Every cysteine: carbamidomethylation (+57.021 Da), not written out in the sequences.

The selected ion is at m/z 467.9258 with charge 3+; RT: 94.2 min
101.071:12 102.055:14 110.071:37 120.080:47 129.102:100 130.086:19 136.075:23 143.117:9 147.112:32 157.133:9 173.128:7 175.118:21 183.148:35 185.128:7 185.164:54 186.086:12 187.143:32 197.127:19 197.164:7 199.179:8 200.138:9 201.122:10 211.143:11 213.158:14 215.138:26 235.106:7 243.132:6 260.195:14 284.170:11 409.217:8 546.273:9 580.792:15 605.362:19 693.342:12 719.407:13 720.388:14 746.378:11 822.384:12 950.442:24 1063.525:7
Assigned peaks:
- y1 +R, 175.118
- y3 +FS, 409.217
- y4 +H, 546.273
- y5 +F, 693.342
- y6 +E, 822.384
- y7 +Q, 950.442
- y8 +I, 1063.525
- y9++ +P, 580.792
- imm. Q, 101.071
- imm. E, 102.055
- imm. H, 110.071
- imm. F, 120.080
Shortlist:
1. KLPIQEFHFSR (99%)
Formula: C66H100N18O16 | Bond coverage: 8 of 10 | Source protein: Flap endonuclease 1 (FEN1, A0A671UJQ2) | Order not fixed by the main ion series: K1-L2, F9-S10

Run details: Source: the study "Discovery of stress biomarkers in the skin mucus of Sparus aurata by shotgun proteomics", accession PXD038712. Sampled organism(s): Sparus aurata. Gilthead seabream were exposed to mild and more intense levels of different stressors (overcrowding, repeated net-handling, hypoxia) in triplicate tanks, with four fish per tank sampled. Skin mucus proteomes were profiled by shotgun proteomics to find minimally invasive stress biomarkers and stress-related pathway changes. Sample conditions: material: skin mucus; treatment: repeated net-handling. The digesting enzyme was trypsin. Instrument = Q Exactive.